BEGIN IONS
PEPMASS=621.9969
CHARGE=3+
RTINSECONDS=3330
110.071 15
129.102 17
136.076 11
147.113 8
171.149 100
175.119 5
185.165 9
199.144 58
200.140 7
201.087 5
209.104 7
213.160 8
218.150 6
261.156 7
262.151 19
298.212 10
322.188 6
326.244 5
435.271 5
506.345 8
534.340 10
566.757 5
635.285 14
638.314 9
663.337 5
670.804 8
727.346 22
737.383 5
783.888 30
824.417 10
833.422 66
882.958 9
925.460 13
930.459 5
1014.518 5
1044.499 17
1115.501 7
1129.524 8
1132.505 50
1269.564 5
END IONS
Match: VVVLLAHPNMENSQANK (confidence 99%)
Molecular formula: C80H134N24O25S; Calculated mass: 1862.9673 Da; Mass error: +0.9 ppm; Backbone bonds with an ion: 9 of 16; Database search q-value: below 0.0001; Precursor neutral mass: 1862.969 Da
What each peak is:
147.113 → y1
261.156 → y2
1132.505 → y10
566.757 → y10++
1269.564 → y11
635.285 → y11++
670.804 → y12++
727.346 → y13++
783.888 → y14++
833.422 → y15++
882.958 → y16++
199.144 → b2
298.212 → b3
129.102 → y1-H2O
824.417 → y15-H2O++
171.149 → a2
185.165 → int VL-CO
209.104 → int AH
213.160 → int VL
322.188 → int LAH
326.244 → int VLL
435.271 → int LLAH
110.071 → immonium H
Likely interfering peptide: IGM(ox)TSVFSAEGK/2 at m/z 621.80, with y6 638.314, y7 737.383, y9 925.460, y11 1129.524

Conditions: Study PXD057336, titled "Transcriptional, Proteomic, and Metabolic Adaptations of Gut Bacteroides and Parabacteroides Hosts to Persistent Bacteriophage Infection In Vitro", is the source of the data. Digestion enzyme: trypsin. The mass spectrometer used was Orbitrap Exploris 480, with HCD as the fragmentation method.